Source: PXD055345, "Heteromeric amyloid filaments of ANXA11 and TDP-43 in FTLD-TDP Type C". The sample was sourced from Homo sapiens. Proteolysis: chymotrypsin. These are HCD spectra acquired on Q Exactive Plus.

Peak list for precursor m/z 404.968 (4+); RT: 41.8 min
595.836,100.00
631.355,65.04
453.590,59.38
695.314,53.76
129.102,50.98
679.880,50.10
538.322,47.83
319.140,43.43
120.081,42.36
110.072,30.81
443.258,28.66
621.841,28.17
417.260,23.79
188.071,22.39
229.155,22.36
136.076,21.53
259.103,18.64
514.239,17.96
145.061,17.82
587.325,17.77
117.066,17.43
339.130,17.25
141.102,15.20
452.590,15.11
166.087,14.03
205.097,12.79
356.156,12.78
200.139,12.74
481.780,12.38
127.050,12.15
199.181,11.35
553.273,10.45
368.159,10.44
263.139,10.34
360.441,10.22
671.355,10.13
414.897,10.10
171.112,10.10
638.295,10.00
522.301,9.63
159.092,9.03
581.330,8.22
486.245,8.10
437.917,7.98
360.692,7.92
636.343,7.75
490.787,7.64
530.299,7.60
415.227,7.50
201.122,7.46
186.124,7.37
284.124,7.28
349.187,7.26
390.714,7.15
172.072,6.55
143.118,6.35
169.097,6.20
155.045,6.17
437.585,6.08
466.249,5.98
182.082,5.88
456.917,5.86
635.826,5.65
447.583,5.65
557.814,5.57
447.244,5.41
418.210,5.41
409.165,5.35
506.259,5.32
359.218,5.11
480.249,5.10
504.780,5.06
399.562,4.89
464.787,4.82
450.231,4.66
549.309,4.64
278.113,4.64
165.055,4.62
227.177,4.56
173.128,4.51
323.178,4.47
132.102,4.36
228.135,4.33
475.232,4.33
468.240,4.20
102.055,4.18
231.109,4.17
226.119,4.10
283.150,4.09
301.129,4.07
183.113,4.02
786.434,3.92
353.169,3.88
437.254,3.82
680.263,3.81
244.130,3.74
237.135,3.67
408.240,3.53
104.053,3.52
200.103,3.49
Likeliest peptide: SGNPADLEKRRQVF (confident, 99%)
Modified residues: none; Formula: C69H113N23O22; Backbone bonds with an ion: 9 of 13; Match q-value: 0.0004; Source protein: Plasma membrane calcium-transporting ATPase 4 (ATP2B4, P23634); Organism: Homo sapiens; Order not shown by the fragments: S1-G2, K9-R10, R11-V13
Assignments: 166.087 y1; 549.309 y4; 417.260 y6^2; 481.780 y7^2; 538.322 y8^2; 359.218 y8^3; 595.836 y9^2; 631.355 y10^2; 679.880 y11^2; 453.590 y11^3; 145.061 b2; 259.103 b3; 356.156 b4; 587.325 y9-NH3^2; 127.050 b2-H2O; 339.130 b4-NH3; 117.066 a2; 231.109 a3; 141.102 int(PA-CO); 169.097 int(PA); 172.072 int(GN); 284.124 int(PAD); 102.055 imm E; 120.081 imm F
Likely also present: IGGYVHY/2 at m/z 404.70, with 171.112 b2; 182.082 y1; 228.135 b3; 319.140 y2; 418.210 y3; 638.295 y5; 695.314 y6